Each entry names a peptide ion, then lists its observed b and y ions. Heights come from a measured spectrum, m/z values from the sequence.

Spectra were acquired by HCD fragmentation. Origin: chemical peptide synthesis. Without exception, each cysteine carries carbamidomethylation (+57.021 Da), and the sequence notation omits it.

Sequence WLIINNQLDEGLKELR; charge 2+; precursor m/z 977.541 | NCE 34
<peaks>
175.119 (int. 130) y1
288.203 (int. 230) y2
300.171 (int. 999) b2
413.255 (int. 270) b3
417.246 (int. 110) y3
526.339 (int. 30) b4
545.341 (int. 90) y4
600.833 (int. 10) y10^2
657.854 (int. 30) y11^2
714.876 (int. 60) y12^2
715.446 (int. 180) y6
771.418 (int. 70) y13^2
827.960 (int. 40) y14^2
844.489 (int. 330) y7
959.516 (int. 230) y8
1072.600 (int. 230) y9
1200.658 (int. 120) y10
1314.701 (int. 200) y11
1428.744 (int. 420) y12
1541.828 (int. 250) y13
1654.912 (int. 90) y14
</peaks>

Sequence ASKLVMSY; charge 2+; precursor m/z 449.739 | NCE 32
<peaks>
159.076 (int. 50) b2
182.081 (int. 999) y1
269.113 (int. 589) y2
287.171 (int. 70) b3
400.154 (int. 30) y3
400.255 (int. 170) b4
499.324 (int. 210) b5
630.364 (int. 90) b6
717.396 (int. 40) b7
740.401 (int. 60) y6
827.433 (int. 40) y7
</peaks>

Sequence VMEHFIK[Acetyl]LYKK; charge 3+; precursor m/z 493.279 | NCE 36
<peaks>
147.113 (int. 599) y1
231.116 (int. 90) b2
275.208 (int. 609) y2
438.271 (int. 490) y3
491.310 (int. 50) y7^2
497.218 (int. 170) b4
551.355 (int. 440) y4
559.840 (int. 879) y8^2
624.361 (int. 200) y9^2
644.286 (int. 230) b5
689.881 (int. 519) y10^2
721.461 (int. 639) y5
757.370 (int. 110) b6
834.545 (int. 699) y6
981.613 (int. 999) y7
1118.672 (int. 140) y8
</peaks>

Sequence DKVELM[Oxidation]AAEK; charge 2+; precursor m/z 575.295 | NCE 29
<peaks>
147.113 (int. 160) y1
244.129 (int. 539) b2
276.155 (int. 90) y2
343.198 (int. 410) b3
347.193 (int. 50) y3
402.202 (int. 20) b7^2
418.230 (int. 90) y4
453.734 (int. 10) y8^2
472.240 (int. 90) b4
517.781 (int. 360) y9^2
565.265 (int. 170) y5
585.324 (int. 40) b5
678.349 (int. 280) y6
732.360 (int. 20) b6
803.397 (int. 20) b7
807.392 (int. 909) y7
874.434 (int. 40) b8
906.460 (int. 999) y8
1003.477 (int. 90) b9
</peaks>

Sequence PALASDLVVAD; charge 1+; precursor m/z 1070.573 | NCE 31
<peaks>
169.097 (int. 210) b2
282.181 (int. 500) b3
353.218 (int. 390) b4
440.250 (int. 210) b5
555.277 (int. 999) b6
668.361 (int. 779) b7
767.430 (int. 500) b8
866.498 (int. 190) b9
937.535 (int. 40) b10
</peaks>

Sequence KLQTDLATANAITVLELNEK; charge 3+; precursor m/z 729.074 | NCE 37
<peaks>
147.113 (int. 290) y1
242.186 (int. 70) b2
276.155 (int. 160) y2
370.245 (int. 140) b3
390.198 (int. 659) y3
436.248 (int. 150) b8^2
471.293 (int. 130) b4
503.282 (int. 709) y4
528.788 (int. 80) b10^2
564.306 (int. 549) b11^2
586.320 (int. 350) b5
632.325 (int. 609) y5
699.404 (int. 430) b6
745.409 (int. 879) y6
770.441 (int. 669) b7
800.451 (int. 50) y15^2
844.477 (int. 490) y7
871.488 (int. 490) b8
942.525 (int. 490) b9
945.525 (int. 999) y8
1056.568 (int. 280) b10
1058.609 (int. 260) y9
1127.605 (int. 440) b11
</peaks>

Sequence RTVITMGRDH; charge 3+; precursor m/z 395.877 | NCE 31
<peaks>
156.077 (int. 390) y1
242.617 (int. 30) y4^2
258.156 (int. 90) b2
271.104 (int. 50) y2
286.182 (int. 40) b5^2
308.137 (int. 140) y5^2
357.224 (int. 999) b3
358.661 (int. 90) y6^2
380.213 (int. 10) b7^2
415.203 (int. 10) y7^2
427.205 (int. 30) y3
470.309 (int. 450) b4
484.226 (int. 639) y4
515.777 (int. 100) b9^2
571.356 (int. 160) b5
615.267 (int. 579) y5
716.314 (int. 350) y6
829.398 (int. 20) y7
</peaks>

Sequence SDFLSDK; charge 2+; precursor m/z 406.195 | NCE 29
<peaks>
147.113 (int. 240) y1
203.066 (int. 440) b2
262.140 (int. 290) y2
305.166 (int. 50) y5^2
349.172 (int. 999) y3
350.135 (int. 80) b3
462.256 (int. 629) y4
609.324 (int. 859) y5
724.351 (int. 300) y6
</peaks>

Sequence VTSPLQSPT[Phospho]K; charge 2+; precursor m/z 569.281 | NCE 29
<peaks>
147.113 (int. 160) y1
201.123 (int. 569) b2
425.180 (int. 110) y3
425.707 (int. 490) y7^2
469.223 (int. 220) y8^2
512.212 (int. 170) y4
640.270 (int. 90) y5
850.407 (int. 999) y7
937.439 (int. 989) y8
1038.487 (int. 260) y9
</peaks>